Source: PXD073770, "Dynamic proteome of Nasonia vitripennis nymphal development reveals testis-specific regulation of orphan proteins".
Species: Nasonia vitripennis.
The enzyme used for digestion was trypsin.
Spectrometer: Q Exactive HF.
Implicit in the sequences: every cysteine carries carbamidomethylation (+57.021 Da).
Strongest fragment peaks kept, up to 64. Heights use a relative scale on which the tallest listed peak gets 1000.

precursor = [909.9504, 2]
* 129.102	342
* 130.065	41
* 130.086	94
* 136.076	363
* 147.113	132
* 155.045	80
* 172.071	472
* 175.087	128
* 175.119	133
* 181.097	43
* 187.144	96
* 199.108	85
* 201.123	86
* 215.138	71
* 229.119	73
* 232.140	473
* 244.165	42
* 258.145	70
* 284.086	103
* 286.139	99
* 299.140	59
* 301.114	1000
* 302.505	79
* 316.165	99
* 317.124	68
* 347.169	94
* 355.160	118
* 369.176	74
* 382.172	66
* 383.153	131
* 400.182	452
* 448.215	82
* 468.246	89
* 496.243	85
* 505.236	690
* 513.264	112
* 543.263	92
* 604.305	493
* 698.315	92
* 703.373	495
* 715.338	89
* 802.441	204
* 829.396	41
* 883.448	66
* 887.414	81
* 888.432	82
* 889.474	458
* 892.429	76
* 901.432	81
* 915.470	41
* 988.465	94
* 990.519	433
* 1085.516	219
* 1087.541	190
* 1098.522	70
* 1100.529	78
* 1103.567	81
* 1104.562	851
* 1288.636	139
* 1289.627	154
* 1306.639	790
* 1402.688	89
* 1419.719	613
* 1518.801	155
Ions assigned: {"175.119": "y1 +R", "232.140": "y2 +G", "347.169": "y3 +D", "448.215": "y4 +T", "505.236": "y5 +G", "604.305": "y6 +V", "703.373": "y7 +V", "802.441": "y8 +V", "889.474": "y9 +S", "990.519": "y10 +T", "1104.562": "y11 +N", "1306.639": "y12 +W[+15.9949]", "1419.719": "y13 +L", "1518.801": "y14 +V", "172.071": "b2 +NG", "301.114": "b3 +E", "400.182": "b4 +V", "513.264": "b5 +L", "715.338": "b6 +W[+15.9949]", "1087.541": "y11-NH3", "1288.636": "y12-H2O", "1402.688": "y13-NH3", "155.045": "b2-NH3", "284.086": "b3-NH3", "382.172": "b4-H2O", "383.153": "b4-NH3", "496.243": "b5-NH3", "698.315": "b6-NH3", "1098.522": "b10-H2O", "901.432": "precursor-NH3^2", "201.123": "EV-CO internal", "229.119": "EV internal", "258.145": "VGT internal", "286.139": "GEV internal", "316.165": "LW[+15.9949] internal", "317.124": "W[+15.9949]N internal"}
ID: NGEVLW[+15.9949]NTSVVVGTDGR
Confidence: 0.90
PTMs: oxidation on W6
Molecular formula: C77H123N23O28
Calculated monoisotopic mass: 1817.8908 Da
Precursor mass error: -2.5 ppm
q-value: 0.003
Taxon: Nasonia vitripennis
Neutral mass: 1817.886 Da
Order not shown by the fragments: N1-G2